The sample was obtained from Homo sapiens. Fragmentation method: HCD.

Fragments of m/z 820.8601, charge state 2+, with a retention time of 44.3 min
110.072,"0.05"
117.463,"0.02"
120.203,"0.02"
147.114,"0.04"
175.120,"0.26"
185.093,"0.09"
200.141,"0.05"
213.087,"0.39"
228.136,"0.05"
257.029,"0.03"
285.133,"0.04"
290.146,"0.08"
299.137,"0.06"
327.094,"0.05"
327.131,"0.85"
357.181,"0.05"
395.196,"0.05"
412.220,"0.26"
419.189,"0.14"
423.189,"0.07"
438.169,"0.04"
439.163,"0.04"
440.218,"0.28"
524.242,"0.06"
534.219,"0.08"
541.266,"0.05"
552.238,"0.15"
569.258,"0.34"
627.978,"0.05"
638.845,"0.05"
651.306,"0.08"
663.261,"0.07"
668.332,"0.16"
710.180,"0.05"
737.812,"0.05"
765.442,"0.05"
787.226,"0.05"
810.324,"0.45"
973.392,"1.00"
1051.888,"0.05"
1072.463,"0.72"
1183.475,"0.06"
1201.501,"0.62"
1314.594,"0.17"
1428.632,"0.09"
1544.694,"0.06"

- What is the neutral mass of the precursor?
  (m/z − 1.00728) × 2 = 1639.706 Da.

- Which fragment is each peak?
  973.392 y7, 327.131 b3, 1072.463 y8, 1201.501 y9, 810.324 y6, 213.087 b2, 569.258 b5, 440.218 b4, 175.120 y1, 412.220 a4, 1314.594 y10, 668.332 b6, 552.238 b5-NH3, 419.189 y3, 185.093 a2, 1428.632 y11, 651.306 b6-NH3, 534.219 y4, 290.146 y2, 663.261 y5, 423.189 b4-NH3, 299.137 a3, 357.181 NLE internal, 200.141 NL-CO internal, 228.136 NL internal, 541.266 a5

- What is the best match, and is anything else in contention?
  1) PDNLEVYFEDEDR	99%

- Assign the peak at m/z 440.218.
  The peak at m/z 440.218 is the ion b4, which here means the first 4 residues (PDNL), charge 1+.

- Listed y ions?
  y1, y2, y3, y4, y5, y6, y7, y8, y9, y10 and y11.

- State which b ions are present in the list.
  b2, b3, b4, b5 and b6.